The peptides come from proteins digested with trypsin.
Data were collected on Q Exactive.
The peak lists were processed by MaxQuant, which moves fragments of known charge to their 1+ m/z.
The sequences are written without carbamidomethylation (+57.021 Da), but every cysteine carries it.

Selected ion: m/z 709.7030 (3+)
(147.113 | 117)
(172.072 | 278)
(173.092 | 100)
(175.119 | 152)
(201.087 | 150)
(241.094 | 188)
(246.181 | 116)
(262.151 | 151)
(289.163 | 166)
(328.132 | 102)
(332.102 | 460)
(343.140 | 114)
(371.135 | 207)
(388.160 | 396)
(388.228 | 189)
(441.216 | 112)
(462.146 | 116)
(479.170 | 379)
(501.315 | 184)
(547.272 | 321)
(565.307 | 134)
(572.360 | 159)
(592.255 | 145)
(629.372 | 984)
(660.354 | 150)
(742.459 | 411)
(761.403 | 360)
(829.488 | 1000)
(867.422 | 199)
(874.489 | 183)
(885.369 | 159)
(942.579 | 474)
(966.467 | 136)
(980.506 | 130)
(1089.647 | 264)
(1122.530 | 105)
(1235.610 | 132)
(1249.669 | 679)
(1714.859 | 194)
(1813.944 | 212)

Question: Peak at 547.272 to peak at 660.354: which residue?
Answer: Observed difference: 113.082. Matching residue: leucine or isoleucine (L/I). Residue mass: 113.084.

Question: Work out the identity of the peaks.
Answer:
- y1 +K, 147.113
- y2 +V, 246.181
- y5 +GED, 547.272
- y6 +I, 660.354
- y7 +T, 761.403
- y8 +I, 874.489
- y11 +DFL, 1249.669
- y15, 1714.859
- y16 +V, 1813.944
- b2 +EA, 201.087
- b10-18, 1122.530
- b11-18, 1235.610
- a2, 173.092

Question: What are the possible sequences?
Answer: EAIVDNVHDFLITIGEDVK
Estimated confidence: 99%

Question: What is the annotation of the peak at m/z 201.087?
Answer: The ion at m/z 201.087 is b2, corresponding to the first 2 residues (EA), charge 1+.

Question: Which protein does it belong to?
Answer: DNA polymerase (NEMVEDRAFT_v1g168297, A7SAB6), residues 889 to 907 (not unique: other genes encoding it, 1).

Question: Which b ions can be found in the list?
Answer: b2.